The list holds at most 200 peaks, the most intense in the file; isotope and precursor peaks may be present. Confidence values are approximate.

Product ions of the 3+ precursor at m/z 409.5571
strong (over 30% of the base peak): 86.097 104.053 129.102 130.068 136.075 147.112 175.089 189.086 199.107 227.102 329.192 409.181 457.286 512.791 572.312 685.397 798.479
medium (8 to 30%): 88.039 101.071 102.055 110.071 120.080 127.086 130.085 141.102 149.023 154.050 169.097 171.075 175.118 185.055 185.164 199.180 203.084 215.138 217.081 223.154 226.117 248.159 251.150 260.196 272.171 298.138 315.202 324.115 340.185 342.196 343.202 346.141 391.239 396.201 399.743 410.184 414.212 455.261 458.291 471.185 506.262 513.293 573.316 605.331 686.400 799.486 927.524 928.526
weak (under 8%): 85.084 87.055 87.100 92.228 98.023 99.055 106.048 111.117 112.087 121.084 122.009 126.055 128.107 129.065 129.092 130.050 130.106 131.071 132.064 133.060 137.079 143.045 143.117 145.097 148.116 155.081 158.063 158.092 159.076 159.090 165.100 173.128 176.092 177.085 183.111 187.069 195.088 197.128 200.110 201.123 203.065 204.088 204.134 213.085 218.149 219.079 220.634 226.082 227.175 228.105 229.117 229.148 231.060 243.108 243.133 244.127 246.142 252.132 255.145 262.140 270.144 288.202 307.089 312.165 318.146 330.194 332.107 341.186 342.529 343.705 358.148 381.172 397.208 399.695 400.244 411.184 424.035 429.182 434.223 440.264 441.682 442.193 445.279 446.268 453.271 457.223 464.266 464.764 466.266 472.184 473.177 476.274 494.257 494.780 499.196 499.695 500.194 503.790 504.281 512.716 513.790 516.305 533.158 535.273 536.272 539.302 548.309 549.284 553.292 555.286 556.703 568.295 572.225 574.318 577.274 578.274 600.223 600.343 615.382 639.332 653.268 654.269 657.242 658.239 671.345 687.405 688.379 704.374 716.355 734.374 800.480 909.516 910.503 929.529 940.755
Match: MAPEIIDKGPR - 0.99
Modifications: none | Chemical formula: C53H91N15O16S | Monoisotopic mass: 1225.6489 Da | Backbone bonds with an ion: 10 of 10 | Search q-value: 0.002 | Protein: mitogen-activated protein kinase kinase kinase (MAP3K5, A0A8C0M897) | Organism: Canis lupus
Labelled peaks: {"175.118": "y1+", "272.171": "y2+", "329.192": "y3+", "165.100": "y3++", "457.286": "y4+", "229.148": "y4++", "572.312": "y5+", "685.397": "y6+", "798.479": "y7+", "399.743": "y7++", "927.524": "y8+", "464.266": "y8++", "512.791": "y9++", "342.196": "y9+++", "548.309": "y10++", "203.084": "b2+", "429.182": "b4+", "158.092": "y1-NH3+", "255.145": "y2-NH3+", "312.165": "y3-NH3+", "440.264": "y4-NH3+", "220.634": "y4-NH3++", "555.286": "y5-NH3+", "909.516": "y8-H2O+", "910.503": "y8-NH3+", "455.261": "y8-H2O++", "503.790": "y9-H2O++", "504.281": "y9-NH3++", "539.302": "y10-H2O++", "175.089": "a2+", "298.138": "int. APE", "340.185": "int. PEI", "453.271": "int. PEII", "568.295": "int. PEIID", "86.097": "imm(L/I)", "88.039": "imm(D)", "102.055": "imm(E)", "104.053": "imm(M)", "112.087": "imm(R-NH3)", "87.100": "imm(L/I) isotope", "176.092": "a2+ isotope", "204.088": "b2+ isotope", "330.194": "y3+ isotope", "341.186": "int. PEI isotope", "342.529": "y9+++ isotope", "400.244": "y7++ isotope", "458.291": "y4+ isotope", "464.764": "y8++ isotope", "513.293": "y9++ isotope", "513.790": "y9++ 2nd isotope", "573.316": "y5+ isotope", "574.318": "y5+ 2nd isotope", "686.400": "y6+ isotope", "687.405": "y6+ 2nd isotope", "799.486": "y7+ isotope", "928.526": "y8+ isotope", "929.529": "y8+ 2nd isotope"}

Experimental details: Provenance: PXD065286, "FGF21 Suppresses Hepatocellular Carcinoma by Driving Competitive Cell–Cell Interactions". Sampled organism(s): Canis lupus familiaris. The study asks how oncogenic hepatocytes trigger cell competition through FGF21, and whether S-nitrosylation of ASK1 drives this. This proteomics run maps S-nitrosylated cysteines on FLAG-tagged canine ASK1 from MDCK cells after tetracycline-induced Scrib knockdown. Conditions of this sample: strain: MDCK; material: cells; genotype: FLAG-tagged ASK1 stable expression with tetracycline-inducible Scrib shRNA; extract: biotin switch, anti-FLAG immunoprecipitation of ASK1, trypsin digest. The peptides result from digestion with trypsin. Measured on Q Exactive.